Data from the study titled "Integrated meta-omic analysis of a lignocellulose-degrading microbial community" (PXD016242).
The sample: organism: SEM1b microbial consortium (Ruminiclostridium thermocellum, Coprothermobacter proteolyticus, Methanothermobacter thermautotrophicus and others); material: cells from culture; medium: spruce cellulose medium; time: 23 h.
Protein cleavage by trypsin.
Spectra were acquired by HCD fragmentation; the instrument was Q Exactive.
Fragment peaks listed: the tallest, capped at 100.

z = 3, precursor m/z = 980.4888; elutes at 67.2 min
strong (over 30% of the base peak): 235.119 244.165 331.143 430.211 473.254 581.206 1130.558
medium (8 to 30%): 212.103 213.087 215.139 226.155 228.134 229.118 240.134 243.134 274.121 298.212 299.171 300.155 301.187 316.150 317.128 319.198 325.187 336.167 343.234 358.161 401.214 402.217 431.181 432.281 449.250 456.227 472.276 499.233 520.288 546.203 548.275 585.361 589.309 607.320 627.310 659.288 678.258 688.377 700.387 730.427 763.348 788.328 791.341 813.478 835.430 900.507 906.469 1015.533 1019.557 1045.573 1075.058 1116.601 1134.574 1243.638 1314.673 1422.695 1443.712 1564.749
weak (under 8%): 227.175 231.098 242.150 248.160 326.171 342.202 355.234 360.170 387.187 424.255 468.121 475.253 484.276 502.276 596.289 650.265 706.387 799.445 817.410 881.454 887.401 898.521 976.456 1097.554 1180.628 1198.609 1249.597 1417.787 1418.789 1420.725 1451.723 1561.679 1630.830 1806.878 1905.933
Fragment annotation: y2 244.17 | b4 430.21 | b5 581.21 | y10 1130.56 | b3 331.14 | b2 274.12 | y3 343.23 | a4 402.22 | int. VEA 300.16 | y11 1243.64 | a7 763.35 | int. PHTLA 520.29 | y2-H2O 226.16 | b6 678.26 | y12 1314.67 | y4 472.28 | y8 900.51 | int. PHTLAS 607.32 | y20++ 1075.06 | y13 1443.71 | int. C[+57.0215]GV 317.13 | y6 700.39 | y9 1015.53 | y5 585.36 | int. PHT 336.17 | b7 791.34 | int. SVE 316.15 | int. DIE 358.16 | int. IPHT 449.25 | y7 813.48 | int. C[+57.0215]GVC[+47.9847] 468.12 | a6 650.27 | int. EVP 326.17 | int. LDI 342.20 | int. ASVE 387.19
Peptide call: IC[+57.0215]GVC[+47.9847]PIPHTLASVEAIDDSLDIEVPK (90%)
Modifications: carbamidomethylation on C2 and trioxidation on C5
Monoisotopic mass: 2938.4304 Da
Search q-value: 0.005
Organism: Methanothermobacter thermautotrophicus